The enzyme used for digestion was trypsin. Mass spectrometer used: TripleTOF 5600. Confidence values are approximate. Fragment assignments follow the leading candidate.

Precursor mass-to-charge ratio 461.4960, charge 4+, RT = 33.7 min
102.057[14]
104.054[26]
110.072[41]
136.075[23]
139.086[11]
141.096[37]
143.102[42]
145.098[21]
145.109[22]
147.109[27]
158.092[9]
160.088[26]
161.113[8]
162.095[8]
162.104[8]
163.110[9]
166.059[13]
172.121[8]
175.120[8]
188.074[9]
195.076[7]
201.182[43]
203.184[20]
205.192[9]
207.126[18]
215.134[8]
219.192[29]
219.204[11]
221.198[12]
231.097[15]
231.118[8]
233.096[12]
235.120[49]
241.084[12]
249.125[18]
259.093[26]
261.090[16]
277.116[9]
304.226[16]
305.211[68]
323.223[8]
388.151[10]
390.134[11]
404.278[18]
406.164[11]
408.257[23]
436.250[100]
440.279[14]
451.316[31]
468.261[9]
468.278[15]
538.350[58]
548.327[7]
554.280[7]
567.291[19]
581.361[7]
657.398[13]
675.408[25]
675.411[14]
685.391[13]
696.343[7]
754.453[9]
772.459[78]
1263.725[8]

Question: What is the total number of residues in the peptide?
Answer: Length: 10 residues.

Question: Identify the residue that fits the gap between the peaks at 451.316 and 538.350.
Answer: Between the peaks lies a gap of 87.034, matching serine (S), for which the residue mass is 87.032.

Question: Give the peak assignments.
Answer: 436.25 -> b1, 772.46 -> y4, 305.21 -> intact tag, 538.35 -> y2, 110.07 -> immonium H, 451.32 -> y1, 104.05 -> immonium M, 675.41 -> y3, 408.26 -> a1, 567.29 -> b2, 657.40 -> y3-H2O, 390.13 -> internal MEE, 754.45 -> y4-H2O, 696.34 -> b3

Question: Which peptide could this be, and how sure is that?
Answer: (+304.21)-MMEEFVPHSK(+304.21)
Match confidence: confident

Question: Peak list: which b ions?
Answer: b1, b2 and b3.

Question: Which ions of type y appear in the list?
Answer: y1, y2, y3 and y4.

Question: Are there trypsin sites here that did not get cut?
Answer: None present.

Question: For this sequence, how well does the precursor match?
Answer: Calculated m/z: 461.4980; error: -4.4 ppm.